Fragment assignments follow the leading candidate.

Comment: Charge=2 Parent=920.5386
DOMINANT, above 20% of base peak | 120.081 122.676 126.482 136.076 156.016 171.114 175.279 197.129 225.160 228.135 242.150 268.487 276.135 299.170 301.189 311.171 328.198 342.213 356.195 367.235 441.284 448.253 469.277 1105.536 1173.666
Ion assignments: 301.189 y3, 448.253 y4, 1173.666 y12, 171.114 b2, 242.150 b3, 469.277 b6, 441.284 a6, 228.135 AGV internal, 299.170 GIQ internal, 120.081 imm. F
Proposed sequence: LGAAGVVVVGSGIQAIFGPK
Est. probability: 0.90
PTMs: none | Formula: C85H142N22O23 | Calculated mass: 1839.0618 Da | Mass error: +0.4 ppm | Matched intensity: 44% | Bond coverage: 6 of 19 | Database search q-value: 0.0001 | Species: Proteus mirabilis | Measured neutral mass: 1839.063 Da

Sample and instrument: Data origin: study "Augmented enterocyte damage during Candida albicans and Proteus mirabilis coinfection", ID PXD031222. The study's record names Candida albicans and Proteus mirabilis HI4320. Recorded for this sample: strain: HI4320; medium: KBM cell culture medium; treatment: none (unconditioned medium); time: 5 h. Protein digestion was performed with trypsin. Data were collected on Q Exactive HF.